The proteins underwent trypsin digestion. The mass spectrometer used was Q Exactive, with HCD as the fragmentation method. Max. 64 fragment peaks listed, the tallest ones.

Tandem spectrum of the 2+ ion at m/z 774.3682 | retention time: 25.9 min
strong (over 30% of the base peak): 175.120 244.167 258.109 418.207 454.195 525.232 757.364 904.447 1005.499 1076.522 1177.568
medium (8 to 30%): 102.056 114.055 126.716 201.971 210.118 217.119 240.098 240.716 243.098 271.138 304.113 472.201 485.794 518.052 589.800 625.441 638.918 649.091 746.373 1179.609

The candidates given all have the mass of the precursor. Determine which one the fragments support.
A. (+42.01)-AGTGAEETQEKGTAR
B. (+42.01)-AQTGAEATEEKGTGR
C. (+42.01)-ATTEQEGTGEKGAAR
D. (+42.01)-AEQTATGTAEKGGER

Option D: (+42.01)-AEQTATGTAEKGGER. Totals of matched b and y ions: 2 for A, 2 for B, 2 for C and 10 for D.

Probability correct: 0.99
Fragment annotation: 102.056 [imm. E], 114.055 [b1], 175.120 [y1], 240.098 [int. EQ-H2O], 243.098 [b2], 258.109 [int. EQ], 418.207 [y4], 454.195 [b4-H2O], 472.201 [b4], 525.232 [b5-H2O], 746.373 [y7], 904.447 [y9], 1005.499 [y10], 1076.522 [y11], 1177.568 [y12]